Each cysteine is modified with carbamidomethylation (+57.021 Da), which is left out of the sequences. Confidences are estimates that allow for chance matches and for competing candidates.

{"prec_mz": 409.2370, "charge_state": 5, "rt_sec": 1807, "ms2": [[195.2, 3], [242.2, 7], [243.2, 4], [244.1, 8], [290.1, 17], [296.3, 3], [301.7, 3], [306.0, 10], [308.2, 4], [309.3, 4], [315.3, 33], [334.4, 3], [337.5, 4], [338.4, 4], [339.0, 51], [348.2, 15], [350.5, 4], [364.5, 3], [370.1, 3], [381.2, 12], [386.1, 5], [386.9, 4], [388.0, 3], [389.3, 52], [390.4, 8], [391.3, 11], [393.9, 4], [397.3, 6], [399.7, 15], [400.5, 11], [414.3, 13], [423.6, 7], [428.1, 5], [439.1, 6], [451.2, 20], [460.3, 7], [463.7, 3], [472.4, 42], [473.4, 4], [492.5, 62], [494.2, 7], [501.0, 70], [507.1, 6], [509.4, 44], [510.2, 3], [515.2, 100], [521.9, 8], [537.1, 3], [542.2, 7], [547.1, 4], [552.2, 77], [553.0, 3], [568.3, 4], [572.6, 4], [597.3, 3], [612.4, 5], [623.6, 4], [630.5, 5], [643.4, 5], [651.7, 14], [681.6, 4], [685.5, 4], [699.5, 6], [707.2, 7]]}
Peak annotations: 290.1 is y2, 389.3 is y3, 451.2 is y7^2+, 501.0 is y8^2+, 399.7 is y10^3+, 242.2 is b2, 339.0 is b3, 699.5 is b6, 472.4 is b8^2+, 315.3 is b8^3+, 509.4 is b13^3+, 552.2 is b14^3+, 390.4 is y3 M+1
Assignment: LKPMKTFPVVRDLQVDR
Reliability: 99%
PTMs: none | Calculated monoisotopic mass: 2041.1507 Da | Explained intensity: 50% | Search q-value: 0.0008 | Source protein: Succinate dehydrogenase iron-sulfur subunit (sdhB, P08066) | Organism: Bacillus subtilis | Order not fixed by the main ion series: L1-K2, M4-T6, R11-L13, D16-R17

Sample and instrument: The origin of the sample is Bacillus subtilis subsp. subtilis str. 168. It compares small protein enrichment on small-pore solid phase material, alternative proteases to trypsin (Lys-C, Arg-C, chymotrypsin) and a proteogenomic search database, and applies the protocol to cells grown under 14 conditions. Conditions of this sample: strain: 168 trp+; material: cells (intracellular proteins); extract: Arg-C digest; method: LTQ Orbitrap Elite, CID. The peptides come from proteins digested with trypsin. The method of fragmentation was CID. Expect fragment mass errors of up to 0.5 m/z.